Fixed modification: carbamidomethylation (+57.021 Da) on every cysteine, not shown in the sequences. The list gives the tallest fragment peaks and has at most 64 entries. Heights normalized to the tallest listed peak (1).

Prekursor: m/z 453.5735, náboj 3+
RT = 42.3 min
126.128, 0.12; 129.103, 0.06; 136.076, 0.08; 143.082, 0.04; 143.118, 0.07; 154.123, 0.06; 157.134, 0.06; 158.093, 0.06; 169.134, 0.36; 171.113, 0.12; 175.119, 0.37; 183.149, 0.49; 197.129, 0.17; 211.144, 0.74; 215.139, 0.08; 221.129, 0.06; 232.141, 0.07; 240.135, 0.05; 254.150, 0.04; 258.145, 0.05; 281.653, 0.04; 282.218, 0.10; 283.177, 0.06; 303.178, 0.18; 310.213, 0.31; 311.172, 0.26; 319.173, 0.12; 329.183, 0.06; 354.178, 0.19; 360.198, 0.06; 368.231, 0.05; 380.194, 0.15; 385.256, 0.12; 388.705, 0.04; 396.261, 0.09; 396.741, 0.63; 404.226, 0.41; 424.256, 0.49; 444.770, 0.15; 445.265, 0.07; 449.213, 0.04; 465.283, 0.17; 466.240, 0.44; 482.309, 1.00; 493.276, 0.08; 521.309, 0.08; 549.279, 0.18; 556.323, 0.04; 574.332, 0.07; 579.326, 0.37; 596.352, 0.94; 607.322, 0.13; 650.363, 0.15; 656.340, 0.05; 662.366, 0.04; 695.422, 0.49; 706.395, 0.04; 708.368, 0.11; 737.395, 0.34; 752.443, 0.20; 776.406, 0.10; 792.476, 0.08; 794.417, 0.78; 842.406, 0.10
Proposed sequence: LEHLYEGLTAGR (good, 90%)
Elemental formula: C60H95N17O19; Calculated monoisotopic mass: 1357.6990 Da; Precursor error: -0.3 ppm; Explained intensity: 15%; Backbone bonds with an ion: 9 of 11; Observed mass: 1357.699 Da; Order not shown by the fragments: L1-H3
Matched peaks: imm Y at 136.08, y1-17 at 158.09, y1 at 175.12, a2 at 215.14, y2 at 232.14, y3 at 303.18, b3 at 380.19, y4 at 404.23, a4 at 465.28, b4 at 493.28, y6-18 at 556.32, y6 at 574.33, b5 at 656.34, b7 at 842.41
Likely co-fragmented peptide: IGSAIFGSR/2 at m/z 454.26, with b2 at 171.11, b3 at 258.15, y3 at 319.17, b4 at 329.18, y4 at 466.24, y5 at 579.33, y6 at 650.36, y7 at 737.40, y8 at 794.42

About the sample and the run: In terms of species, the sample is from Moorella thermoacetica ATCC 39073. The sample: strain: ATCC 39073. The sample was digested using trypsin. Fragmentation was carried out by HCD, with Orbitrap Fusion Lumos as the instrument.